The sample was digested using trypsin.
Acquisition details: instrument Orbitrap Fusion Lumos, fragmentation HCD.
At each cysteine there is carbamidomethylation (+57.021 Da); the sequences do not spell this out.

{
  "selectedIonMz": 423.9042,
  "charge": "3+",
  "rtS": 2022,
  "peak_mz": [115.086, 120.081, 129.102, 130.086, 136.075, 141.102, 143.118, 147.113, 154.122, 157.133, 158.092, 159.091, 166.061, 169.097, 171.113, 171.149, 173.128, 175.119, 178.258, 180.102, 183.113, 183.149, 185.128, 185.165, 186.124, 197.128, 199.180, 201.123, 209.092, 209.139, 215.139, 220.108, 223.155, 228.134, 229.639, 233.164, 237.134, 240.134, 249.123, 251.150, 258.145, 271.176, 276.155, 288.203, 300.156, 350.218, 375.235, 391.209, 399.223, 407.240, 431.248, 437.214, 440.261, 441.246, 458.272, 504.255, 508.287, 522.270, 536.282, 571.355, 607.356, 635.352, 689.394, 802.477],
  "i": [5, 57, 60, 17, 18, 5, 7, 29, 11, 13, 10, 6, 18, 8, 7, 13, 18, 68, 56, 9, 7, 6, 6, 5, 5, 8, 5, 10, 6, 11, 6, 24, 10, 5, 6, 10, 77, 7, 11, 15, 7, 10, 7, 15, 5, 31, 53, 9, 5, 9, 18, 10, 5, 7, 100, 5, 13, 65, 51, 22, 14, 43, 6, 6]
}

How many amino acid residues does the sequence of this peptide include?
Its length is 11 residues.

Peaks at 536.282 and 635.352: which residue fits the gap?
It works out to 99.070, which fits valine (V) (residue mass 99.068).

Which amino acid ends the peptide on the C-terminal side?
Arginine [R].

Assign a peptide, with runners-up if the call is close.
VHIGQ[+0.9840]VIM[+15.9949]SIR
Posterior probability: 99%
Other candidates: none close

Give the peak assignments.
175.119 = y1; 288.203 = y2; 375.235 = y3; 522.270 = y4; 237.134 = b2; 350.218 = b3; 407.240 = b4; 536.282 = b5; 635.352 = b6; 158.092 = y1-17; 271.176 = y2-17; 458.272 = y4-64; 504.255 = y4-18; 571.355 = y5-64; 508.287 = y9-18^2+; 209.139 = a2; 607.356 = a6; 300.156 = int(IGQ[+0.9840]); 399.223 = int(IGQ[+0.9840]V); 437.214 = int(HIGQ[+0.9840])

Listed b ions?
b2, b3, b4, b5 and b6.

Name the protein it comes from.
Ribosomal protein uL16-like (RPL10L, Q96L21), residues 129 to 139 (other genes whose proteins hold it: 1).

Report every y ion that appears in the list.
y1, y2, y3 and y4.